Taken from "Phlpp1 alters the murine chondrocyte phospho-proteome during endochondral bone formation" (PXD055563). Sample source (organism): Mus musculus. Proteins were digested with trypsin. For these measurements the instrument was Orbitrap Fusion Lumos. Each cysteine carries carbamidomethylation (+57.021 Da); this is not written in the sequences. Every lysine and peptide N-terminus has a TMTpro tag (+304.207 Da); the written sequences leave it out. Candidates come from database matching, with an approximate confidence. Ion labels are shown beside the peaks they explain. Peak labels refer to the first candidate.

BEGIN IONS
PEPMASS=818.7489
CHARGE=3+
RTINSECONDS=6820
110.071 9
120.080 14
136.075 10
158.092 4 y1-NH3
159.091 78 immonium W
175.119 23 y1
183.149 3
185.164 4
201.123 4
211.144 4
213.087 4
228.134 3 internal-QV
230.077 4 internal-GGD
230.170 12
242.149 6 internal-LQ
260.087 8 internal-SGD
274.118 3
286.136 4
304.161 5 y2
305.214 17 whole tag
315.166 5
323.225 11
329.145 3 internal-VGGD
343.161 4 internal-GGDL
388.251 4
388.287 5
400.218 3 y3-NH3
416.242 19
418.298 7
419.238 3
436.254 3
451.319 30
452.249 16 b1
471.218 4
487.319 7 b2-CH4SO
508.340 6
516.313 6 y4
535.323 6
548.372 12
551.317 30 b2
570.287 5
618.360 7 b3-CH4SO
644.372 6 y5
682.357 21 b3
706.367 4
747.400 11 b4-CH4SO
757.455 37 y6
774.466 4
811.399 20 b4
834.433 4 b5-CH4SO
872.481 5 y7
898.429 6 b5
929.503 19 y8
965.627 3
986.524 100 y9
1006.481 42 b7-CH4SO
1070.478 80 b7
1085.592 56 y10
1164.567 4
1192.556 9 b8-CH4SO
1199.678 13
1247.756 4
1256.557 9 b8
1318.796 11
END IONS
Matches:
#1 M[+15.9949]VMESGDWLVGGDLQVLER	0.90
#2 MVM[+15.9949]ESGDWLVGGDLQVLER	0.10
The peaks do not settle the modification site.
Mods: oxidation on M1; Chemical formula: C100[13C]7H173N25[15N]2O34S2; Precursor error: -0.3 ppm; Cleavages seen: 16 of 18